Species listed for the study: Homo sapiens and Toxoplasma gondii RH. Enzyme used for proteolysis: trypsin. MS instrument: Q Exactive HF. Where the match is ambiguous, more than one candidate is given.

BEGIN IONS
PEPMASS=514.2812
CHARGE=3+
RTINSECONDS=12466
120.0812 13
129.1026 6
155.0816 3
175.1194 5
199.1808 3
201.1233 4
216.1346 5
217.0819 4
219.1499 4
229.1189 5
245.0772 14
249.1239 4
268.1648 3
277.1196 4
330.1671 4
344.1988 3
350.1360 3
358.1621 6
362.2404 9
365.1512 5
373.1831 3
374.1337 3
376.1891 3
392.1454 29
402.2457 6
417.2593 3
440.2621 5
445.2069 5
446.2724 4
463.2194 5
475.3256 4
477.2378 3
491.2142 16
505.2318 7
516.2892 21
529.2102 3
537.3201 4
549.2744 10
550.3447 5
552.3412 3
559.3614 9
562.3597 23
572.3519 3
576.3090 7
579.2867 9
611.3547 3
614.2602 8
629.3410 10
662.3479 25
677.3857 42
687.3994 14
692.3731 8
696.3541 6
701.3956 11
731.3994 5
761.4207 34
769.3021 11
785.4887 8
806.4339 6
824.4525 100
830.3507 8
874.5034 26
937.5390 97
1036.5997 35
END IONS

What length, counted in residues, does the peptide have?
It contains 13 residues.

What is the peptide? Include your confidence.
IDEFVIFDSLSKK
Confidence: high

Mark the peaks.
immonium F: 120.0812
y1-18: 129.1026
a2: 201.1233
int. SK: 216.1346
int. DE-28: 217.0819
b2: 229.1189
int. DE: 245.0772
int. EF-28: 249.1239
int. EF: 277.1196
a3: 330.1671
int. FDS: 350.1360
b3: 358.1621
y3: 362.2404
int. DEF-18: 374.1337
int. EFV: 376.1891
int. DEF: 392.1454
int. IFDS: 463.2194
y4: 475.3256
a4: 477.2378
int. DEFV: 491.2142
b4: 505.2318
y5: 562.3597
y6: 677.3857
y7: 824.4525
y8: 937.5390
y9: 1036.5997

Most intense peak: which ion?
m/z: 824.4525 | Ion: y7 | Description: the last 7 residues (FDSLSKK), charge 1+

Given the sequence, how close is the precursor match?
theoretical_mz=514.2801; error=+2.1 ppm.

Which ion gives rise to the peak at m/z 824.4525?
m/z 824.4525 is labelled y7, which refers to the last 7 residues (FDSLSKK), charge 1+.